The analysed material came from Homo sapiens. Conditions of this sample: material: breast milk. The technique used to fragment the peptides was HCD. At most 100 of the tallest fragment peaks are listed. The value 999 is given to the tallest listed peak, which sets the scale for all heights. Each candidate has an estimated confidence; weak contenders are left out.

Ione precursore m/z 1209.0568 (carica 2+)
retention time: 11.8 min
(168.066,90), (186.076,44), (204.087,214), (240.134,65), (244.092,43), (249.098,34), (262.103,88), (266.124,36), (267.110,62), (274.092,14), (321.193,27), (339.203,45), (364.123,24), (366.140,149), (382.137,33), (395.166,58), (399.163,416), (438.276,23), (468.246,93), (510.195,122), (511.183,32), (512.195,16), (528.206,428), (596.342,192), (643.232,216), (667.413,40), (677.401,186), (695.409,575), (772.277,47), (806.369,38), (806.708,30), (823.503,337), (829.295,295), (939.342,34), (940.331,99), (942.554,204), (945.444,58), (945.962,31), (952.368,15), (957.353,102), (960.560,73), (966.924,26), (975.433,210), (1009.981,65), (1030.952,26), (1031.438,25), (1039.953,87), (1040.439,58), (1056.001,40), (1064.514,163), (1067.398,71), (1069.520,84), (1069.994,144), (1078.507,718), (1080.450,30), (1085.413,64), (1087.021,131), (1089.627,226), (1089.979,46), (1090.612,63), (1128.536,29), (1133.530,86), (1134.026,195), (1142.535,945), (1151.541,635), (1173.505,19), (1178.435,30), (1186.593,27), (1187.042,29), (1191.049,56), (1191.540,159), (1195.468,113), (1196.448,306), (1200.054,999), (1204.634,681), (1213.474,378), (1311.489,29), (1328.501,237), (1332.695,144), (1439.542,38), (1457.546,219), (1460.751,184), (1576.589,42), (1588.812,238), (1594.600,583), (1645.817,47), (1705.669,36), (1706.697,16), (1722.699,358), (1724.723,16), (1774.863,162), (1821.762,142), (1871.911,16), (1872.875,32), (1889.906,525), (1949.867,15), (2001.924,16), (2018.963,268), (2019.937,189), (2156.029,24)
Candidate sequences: {"(pyro)-QKVEKVKHEDQQQGEDEHQD": "99%"}
Chemical formula: C99H153N31O40
Precursor mass error: +4.1 ppm
Intensity explained: 82%
Backbone bonds with an ion: 18 of 19
Protein match: Beta-casein (CSN2, P05814)
Organism: Homo sapiens
Stretches of unproven order: Q1-K2
Labelled peaks:
mz,ion
1200.054,p-18^2
1142.535,b(19)^2
1078.507,b(18)^2
1204.634,b(10)
1594.600,y(13)
695.409,b(6)
1889.906,b(16)
528.206,y(4)
399.163,y(3)
1213.474,y(10)
1722.699,y(14)
823.503,b(7)
1196.448,y(10)-17
829.295,y(7)
2018.963,b(17)
1588.812,b(13)
1328.501,y(11)
1457.546,y(12)
643.232,y(5)
975.433,y(16)^2
942.554,b(8)-18
1134.026,b(19)-17^2
596.342,b(5)
677.401,b(6)-18
1460.751,b(12)
1774.863,b(15)
1332.695,b(11)
1069.994,b(18)-17^2
1821.762,y(15)
510.195,y(4)-18
1195.468,y(10)-18
957.353,y(8)
940.331,y(8)-17
468.246,b(4)
262.103,y(2)
1039.953,y(17)^2
1133.530,b(19)-18^2
960.560,b(8)
1067.398,y(9)-18
240.134,b(2)
1009.981,b(17)^2
1085.413,y(9)
267.110,internal HE
395.166,internal EHQ
945.444,b(16)^2
772.277,y(6)
1645.817,b(14)
339.203,b(3)
244.092,y(2)-18
1576.589,y(13)-18
667.413,a(6)
1439.542,y(12)-18
266.124,internal HQ
1705.669,y(14)-17
939.342,y(8)-18
249.098,internal HE-18
382.137,y(3)-17
1872.875,b(16)-17
511.183,y(4)-17
321.193,b(3)-18
1030.952,y(17)-18^2
966.924,y(16)-17^2
1031.438,y(17)-17^2
2001.924,b(17)-17
1949.867,y(16)